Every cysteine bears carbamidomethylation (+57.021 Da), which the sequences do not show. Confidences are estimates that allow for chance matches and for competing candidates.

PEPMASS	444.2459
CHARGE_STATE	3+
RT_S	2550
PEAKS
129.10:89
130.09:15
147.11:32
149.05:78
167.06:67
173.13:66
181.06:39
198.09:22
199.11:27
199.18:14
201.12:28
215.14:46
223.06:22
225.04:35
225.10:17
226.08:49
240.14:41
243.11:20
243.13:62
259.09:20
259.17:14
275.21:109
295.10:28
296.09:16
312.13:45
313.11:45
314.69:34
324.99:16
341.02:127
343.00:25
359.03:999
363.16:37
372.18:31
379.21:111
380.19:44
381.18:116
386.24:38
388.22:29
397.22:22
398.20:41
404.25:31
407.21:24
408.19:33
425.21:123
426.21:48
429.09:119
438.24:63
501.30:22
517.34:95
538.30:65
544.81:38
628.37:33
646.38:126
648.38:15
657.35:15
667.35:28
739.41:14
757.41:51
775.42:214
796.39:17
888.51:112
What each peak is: 147.11 -> y1+ | 275.21 -> y2+ | 404.25 -> y3+ | 517.34 -> y4+ | 259.17 -> y4++ | 646.38 -> y5+ | 775.42 -> y6+ | 388.22 -> y6++ | 888.51 -> y7+ | 501.30 -> y8++ | 544.81 -> y9++ | 243.11 -> b2+ | 129.10 -> y1-H2O+ | 130.09 -> y1-NH3+ | 386.24 -> y3-H2O+ | 628.37 -> y5-H2O+ | 314.69 -> y5-H2O++ | 757.41 -> y6-H2O+ | 379.21 -> y6-H2O++ | 225.10 -> b2-H2O+ | 226.08 -> b2-NH3+ | 312.13 -> b3-H2O+ | 313.11 -> b3-NH3+ | 425.21 -> b4-H2O+ | 538.30 -> b5-H2O+ | 667.35 -> b6-H2O+ | 796.39 -> b7-H2O+ | 438.24 -> prec-H2O+++ | 173.13 -> internal-SI-CO | 201.12 -> internal-SI | 215.14 -> internal-IE-CO | 243.13 -> internal-IE | 259.09 -> internal-EE | 372.18 -> internal-IEE
Possible identities:
  QNSIIEELEKK 99%
Mods: none; Calculated mass: 1329.7140 Da; Mass error: +1.4 ppm; Bonds covered: 9 of 10; Protein: Angiopoietin-2 (ANGPT2, O15123); Protein positions: 223-233

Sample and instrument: organism=Homo sapiens. The protein sample was treated with trypsin for digestion. The technique used to fragment the peptides was HCD.